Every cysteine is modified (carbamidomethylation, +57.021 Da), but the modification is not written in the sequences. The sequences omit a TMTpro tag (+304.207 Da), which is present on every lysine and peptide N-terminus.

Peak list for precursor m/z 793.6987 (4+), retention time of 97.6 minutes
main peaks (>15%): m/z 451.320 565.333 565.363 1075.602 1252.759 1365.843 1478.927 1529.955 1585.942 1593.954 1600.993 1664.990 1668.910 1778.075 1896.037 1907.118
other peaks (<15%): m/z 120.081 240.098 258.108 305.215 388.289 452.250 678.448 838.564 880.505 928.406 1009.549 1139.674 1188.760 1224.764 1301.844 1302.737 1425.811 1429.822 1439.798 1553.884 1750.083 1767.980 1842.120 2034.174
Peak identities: {"int. EQ-H2O": 240.098, "int. EQ": 258.108, "intact tag": 305.215, "y1": 451.320, "y2": 565.363, "y3": 678.448, "b2": 838.564, "y5": 880.505, "y6": 1009.549, "b5": 1139.674, "b6-CH4SO": 1188.760, "a6": 1224.764, "b6": 1252.759, "b7-CH4SO": 1301.844, "b7": 1365.843, "b8": 1478.927, "b9-CH4SO": 1529.955, "b9": 1593.954, "b10-CH4SO": 1600.993, "b10": 1664.990, "a11": 1750.083, "b11": 1778.075, "b12": 1907.118}
Putative IDs: {"KTPM[Oxidation]GIILDALEQQEDSINK": "confident"}
Chemical formula: C120[13C]21H238N28[15N]6O44S | Theoretical neutral mass: 3170.7679 Da | Explained intensity: 70% | From protein: PRA1 family protein 3 (Arl6ip5, Q9ES40)

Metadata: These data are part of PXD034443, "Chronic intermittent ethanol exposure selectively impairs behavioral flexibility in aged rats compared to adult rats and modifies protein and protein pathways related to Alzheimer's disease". Species: Rattus norvegicus. Sample conditions: material: hippocampus; time: young adult (8 weeks old at start); tmt mix: ethanol gavage and water gavage rats; fraction: 5. enzyme=trypsin. What were the spectra measured on? Q Exactive HF.